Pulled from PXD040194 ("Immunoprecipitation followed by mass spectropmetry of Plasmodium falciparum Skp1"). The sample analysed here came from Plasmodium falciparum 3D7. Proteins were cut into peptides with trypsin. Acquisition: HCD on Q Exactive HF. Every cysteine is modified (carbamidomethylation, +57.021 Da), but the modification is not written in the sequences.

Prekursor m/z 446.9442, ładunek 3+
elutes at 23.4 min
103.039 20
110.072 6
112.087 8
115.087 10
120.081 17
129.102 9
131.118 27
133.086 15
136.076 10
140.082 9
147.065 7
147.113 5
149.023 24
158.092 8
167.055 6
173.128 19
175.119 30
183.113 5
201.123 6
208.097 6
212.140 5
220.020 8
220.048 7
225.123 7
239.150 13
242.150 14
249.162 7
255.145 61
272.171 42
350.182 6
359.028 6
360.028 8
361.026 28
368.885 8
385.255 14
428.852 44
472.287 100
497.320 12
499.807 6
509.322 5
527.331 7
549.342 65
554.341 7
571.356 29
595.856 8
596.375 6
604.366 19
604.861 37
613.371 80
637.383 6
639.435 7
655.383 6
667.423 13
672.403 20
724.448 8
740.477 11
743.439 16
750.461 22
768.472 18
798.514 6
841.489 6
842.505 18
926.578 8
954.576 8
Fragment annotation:
m/z 112.087: Imm-R-17
m/z 158.092: y1-17
m/z 175.119: y1
m/z 255.145: y2-17
m/z 272.171: y2
m/z 385.255: y3
m/z 613.371: b6
m/z 841.489: b8
m/z 954.576: b9
Putative peptide: GKKIN[Deamidated]ALDLIPR
Probability: 0.40
Could also be: none close
Observed mass: 1337.811 Da